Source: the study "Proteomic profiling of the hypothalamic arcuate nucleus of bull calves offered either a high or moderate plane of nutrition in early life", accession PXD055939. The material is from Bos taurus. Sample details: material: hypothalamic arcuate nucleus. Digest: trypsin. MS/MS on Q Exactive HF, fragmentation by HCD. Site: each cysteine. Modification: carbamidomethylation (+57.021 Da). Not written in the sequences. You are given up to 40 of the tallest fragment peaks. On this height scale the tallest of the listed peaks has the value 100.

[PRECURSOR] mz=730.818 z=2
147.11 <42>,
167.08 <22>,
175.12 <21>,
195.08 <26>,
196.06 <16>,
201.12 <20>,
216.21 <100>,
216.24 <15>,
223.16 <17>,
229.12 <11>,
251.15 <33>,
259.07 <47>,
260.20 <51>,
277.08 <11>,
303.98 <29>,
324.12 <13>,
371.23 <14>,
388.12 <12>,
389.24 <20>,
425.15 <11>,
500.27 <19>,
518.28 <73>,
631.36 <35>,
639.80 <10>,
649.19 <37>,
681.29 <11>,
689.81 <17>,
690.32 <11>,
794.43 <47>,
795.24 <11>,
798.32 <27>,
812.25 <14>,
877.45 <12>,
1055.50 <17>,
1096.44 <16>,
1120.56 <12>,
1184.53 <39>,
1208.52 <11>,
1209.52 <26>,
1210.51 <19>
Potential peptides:
- EM[Oxidation]ENM[Oxidation]YIEELK, probability 99%
Molecular formula: C61H97N13O24S2
Monoisotopic mass: 1459.6211 Da
Bond coverage: 8 of 10
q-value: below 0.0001
Protein match: Calcium dependent secretion activator (CADPS, A0A3Q1M9W5)
Interpreted peaks:
- 147.11: y1
- 259.07: b2-H2O
- 260.20: y2
- 277.08: b2
- 371.23: y3-H2O
- 388.12: b3-H2O
- 389.24: y3
- 425.15: int(NM[Oxidation]Y)
- 500.27: y4-H2O
- 518.28: y4
- 631.36: y5
- 649.19: b5-H2O
- 794.43: y6
- 812.25: b6-H2O
- 1055.50: y8